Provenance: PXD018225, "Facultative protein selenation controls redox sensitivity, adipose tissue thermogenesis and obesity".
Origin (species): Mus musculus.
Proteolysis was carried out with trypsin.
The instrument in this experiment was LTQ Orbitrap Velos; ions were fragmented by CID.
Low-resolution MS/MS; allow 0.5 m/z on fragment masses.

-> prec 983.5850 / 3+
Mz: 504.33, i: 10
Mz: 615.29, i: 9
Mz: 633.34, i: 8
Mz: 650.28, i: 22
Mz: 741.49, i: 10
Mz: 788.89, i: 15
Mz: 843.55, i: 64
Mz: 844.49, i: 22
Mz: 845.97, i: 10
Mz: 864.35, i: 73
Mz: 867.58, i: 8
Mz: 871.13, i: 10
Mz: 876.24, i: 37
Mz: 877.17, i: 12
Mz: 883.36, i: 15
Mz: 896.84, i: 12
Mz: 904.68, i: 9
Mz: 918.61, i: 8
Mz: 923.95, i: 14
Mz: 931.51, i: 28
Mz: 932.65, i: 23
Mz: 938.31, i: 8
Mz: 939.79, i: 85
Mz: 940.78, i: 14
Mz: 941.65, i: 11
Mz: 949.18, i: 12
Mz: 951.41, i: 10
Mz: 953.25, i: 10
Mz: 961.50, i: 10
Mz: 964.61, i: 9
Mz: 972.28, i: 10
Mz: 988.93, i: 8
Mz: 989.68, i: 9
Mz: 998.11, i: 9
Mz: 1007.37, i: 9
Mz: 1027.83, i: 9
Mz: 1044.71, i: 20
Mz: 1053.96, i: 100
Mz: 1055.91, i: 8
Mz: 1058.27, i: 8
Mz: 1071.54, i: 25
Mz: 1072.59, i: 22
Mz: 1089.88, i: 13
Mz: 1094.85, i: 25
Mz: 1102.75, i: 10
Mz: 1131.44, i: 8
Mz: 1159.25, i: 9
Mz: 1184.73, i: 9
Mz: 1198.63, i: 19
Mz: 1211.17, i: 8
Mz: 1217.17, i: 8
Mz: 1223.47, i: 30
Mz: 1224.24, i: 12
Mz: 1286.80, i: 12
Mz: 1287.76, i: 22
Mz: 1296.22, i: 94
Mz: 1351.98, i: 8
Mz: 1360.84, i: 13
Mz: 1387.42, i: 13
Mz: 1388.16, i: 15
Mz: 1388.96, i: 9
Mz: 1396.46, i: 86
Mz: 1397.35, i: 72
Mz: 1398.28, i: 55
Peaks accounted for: 504.33: y2, 633.34: y3, 843.55: y5, 1198.63: y8, 883.36: y13^2+, 939.79: y14^2+, 1296.22: y18^2+, 864.35: y18^3+, 1071.54: b5, 1184.73: b6, 876.24: b11^2+, 988.93: b13^2+, 1053.96: b14^2+, 1223.47: b17^2+, 615.29: y3-H2O, 1044.71: b14-H2O^2+, 844.49: y5 13C
Likeliest peptide: [+229.1629]-EPEK[+229.1629]EIRPALELLEPIEQK[+229.1629], 0.99
Mods: a TMT 6/10/11-plex tag on the N-terminus, a TMT 6/10/11-plex tag on K4 and a TMT 6/10/11-plex tag on K19
Calculated mass: 2947.7203 Da
Error: +4.4 ppm
Backbone bonds with an ion: 8 of 18
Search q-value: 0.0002
Source protein: Rab GDP dissociation inhibitor beta (Gdi2, Q61598)
Protein positions: 361-379
Species: Mus musculus
Stretches of unproven order: P2-E5, R7-E11, P15-I16, Q18-K19